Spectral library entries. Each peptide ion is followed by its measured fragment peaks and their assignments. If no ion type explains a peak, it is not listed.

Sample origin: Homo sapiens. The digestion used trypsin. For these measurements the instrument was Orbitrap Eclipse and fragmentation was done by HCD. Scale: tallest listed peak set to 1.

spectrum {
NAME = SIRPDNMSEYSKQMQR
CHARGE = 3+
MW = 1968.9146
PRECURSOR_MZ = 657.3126
> 136.075 0.567 imm Y
> 173.128 0.213 a2
> 175.118 0.281 y1
> 345.689 0.170 y5^2+
> 357.226 0.193 b3
> 389.203 0.214 y6^2+
> 434.218 0.273 y3
> 442.204 0.121 b8-18^2+
> 470.735 0.227 y7^2+
> 506.731 0.174 b9-18^2+
> 545.253 0.113 y4-17
> 562.277 0.723 y4
> 569.301 0.281 b5
> 578.775 0.130 y9^2+
> 651.639 0.798 precursor-17^3+
> 683.344 0.791 b6
> 690.370 0.402 y5
> 768.851 0.114 b13^2+
> 777.403 0.952 y6
> 807.353 0.201 y13^2+
> 814.382 0.363 b7
> 883.413 0.162 b8-18
> 901.420 0.267 b8
> 940.463 0.545 y7
> 1030.459 1.000 b9
> 1069.512 0.323 y8
> 1156.547 0.320 y9
> 1193.529 0.303 b10
> 1280.560 0.169 b11
}
Confidence in the match: 99%

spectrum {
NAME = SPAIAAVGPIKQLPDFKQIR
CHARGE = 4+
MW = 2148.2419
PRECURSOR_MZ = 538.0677
> 120.080 0.105 imm F
> 141.101 0.119 internal-PA-28
> 157.096 0.551 a2
> 157.133 0.381 internal-AI-28
> 169.096 0.170 internal-PA
> 175.118 0.122 y1
> 185.091 0.462 b2
> 185.128 0.249 internal-AI
> 238.118 0.108 b3-18
> 256.128 0.568 b3
> 256.164 0.244 internal-AIA
> 282.180 0.100 internal-PAI
> 288.202 0.097 y2
> 327.202 0.126 internal-AIAA
> 346.215 1.000 y5^2+
> 416.261 0.362 y3
> 424.254 0.089 internal-PAIAA
> 452.256 0.270 y7^2+
> 511.289 0.087 b6
> 513.972 0.302 y13^3+
> 516.308 0.417 y19^4+
> 516.561 0.504 y19^4+ 13C
> 544.356 0.187 y4
> 546.994 0.194 y14^3+
> 570.673 0.293 y15^3+
> 594.353 0.497 y16^3+
> 594.687 0.670 y16^3+ 13C
> 632.045 0.176 y17^3+
> 632.382 0.244 y17^3+ 13C
> 655.724 0.162 y18^3+
> 691.425 0.233 y5
> 741.942 0.275 y12^2+
> 742.444 0.310 y12^2+ 13C
> 770.453 0.810 y13^2+
> 806.455 0.140 y6
> 819.989 0.283 y14^2+
> 820.491 0.337 y14^2+ 13C
> 855.506 0.359 y15^2+
> 891.024 0.607 y16^2+
> 903.504 0.741 y7
> 1016.583 0.166 y8
> 1144.635 0.162 y9
}
Confidence in the match: 99%

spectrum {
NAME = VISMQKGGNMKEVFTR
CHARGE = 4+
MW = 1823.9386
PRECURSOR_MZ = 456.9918
> 120.081 0.043 imm F
> 173.128 0.063 internal-IS-28
> 175.119 0.128 y1
> 185.165 0.854 a2
> 191.085 0.406 internal-SM-28
> 201.123 0.090 internal-IS
> 213.160 0.136 b2
> 219.080 0.132 internal-SM
> 257.161 0.044 internal-QK
> 260.107 0.062 internal-MQ
> 276.167 0.076 y2
> 347.139 0.062 internal-SMQ
> 390.224 0.057 y6^2+
> 423.236 0.322 y3
> 509.258 0.092 y13^3+
> 509.593 0.106 y13^3+ 13C
> 522.303 0.473 y4
> 538.270 0.582 y14^3+
> 561.277 0.046 y10-17^2+
> 569.788 0.477 y10^2+
> 575.964 0.128 y15^3+
> 576.298 0.150 y15^3+ 13C
> 625.323 0.082 y11-17^2+
> 633.335 0.087 y5-18
> 633.835 0.552 y11^2+
> 651.345 1.000 y5
> 688.858 0.203 y12-18^2+
> 689.353 0.575 y12-17^2+
> 697.863 0.249 y12^2+
> 763.384 0.133 y13^2+
> 763.885 0.147 y13^2+ 13C
> 779.439 0.269 y6
> 798.385 0.057 y14-17^2+
> 806.898 0.290 y14^2+
> 910.477 0.065 y7
> 1081.539 0.051 y9
> 1138.561 0.272 y10
}
Confidence in the match: 99%